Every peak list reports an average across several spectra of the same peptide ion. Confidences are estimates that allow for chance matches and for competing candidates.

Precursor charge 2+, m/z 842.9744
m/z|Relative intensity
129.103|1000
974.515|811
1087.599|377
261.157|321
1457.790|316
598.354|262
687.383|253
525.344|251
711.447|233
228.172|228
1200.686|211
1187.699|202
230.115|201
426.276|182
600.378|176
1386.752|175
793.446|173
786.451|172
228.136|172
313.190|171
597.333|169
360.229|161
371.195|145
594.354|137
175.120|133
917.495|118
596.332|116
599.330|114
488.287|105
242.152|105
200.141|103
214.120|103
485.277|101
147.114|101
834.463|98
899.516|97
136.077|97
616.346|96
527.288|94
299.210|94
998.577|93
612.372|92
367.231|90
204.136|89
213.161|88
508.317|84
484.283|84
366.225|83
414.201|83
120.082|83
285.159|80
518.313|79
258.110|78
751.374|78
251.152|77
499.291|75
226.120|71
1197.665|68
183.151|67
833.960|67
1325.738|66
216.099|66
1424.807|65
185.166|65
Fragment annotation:
- 147.114: y1 +K
- 204.136: y2 +G
- 261.157: y3 +G
- 360.229: y4 +V
- 488.287: y5 +Q
- 616.346: y6 +Q
- 687.383: y7 +A
- 786.451: y8 +V
- 917.495: y9 +M
- 974.515: y10 +G
- 1087.599: y11 +I
- 1200.686: y12 +L
- 1386.752: y14 +GE
- 1457.790: y15 +A
- 793.446: y16 2+ +K
- 228.172: b2 +VK
- 299.210: b3 +A
- 485.277: b5 +GE
- 598.354: b6 +L
- 711.447: b7 +I
- 899.516: b9 +GM
- 998.577: b10 +V
- 1197.665: b12 +AQ
- 1325.738: b13 +Q
- 1424.807: b14 +V
- 129.103: y1-H2O
- 834.463: precursor-NH3 2+
- 200.141: internal KA
- 214.120: internal VGG
- 228.136: internal QV
- 258.110: internal AGE
- 285.159: internal QVG
- 371.195: internal AGEL
Candidate sequences:
#1 VKAGELIGMVAQQVGGK (secure)
Mods: none
Explained intensity: 65%
From protein: Alanine--tRNA ligase (alaS, P00957)
Protein positions: 826-842

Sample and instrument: The material is from Escherichia coli. Fragmentation technique: HCD.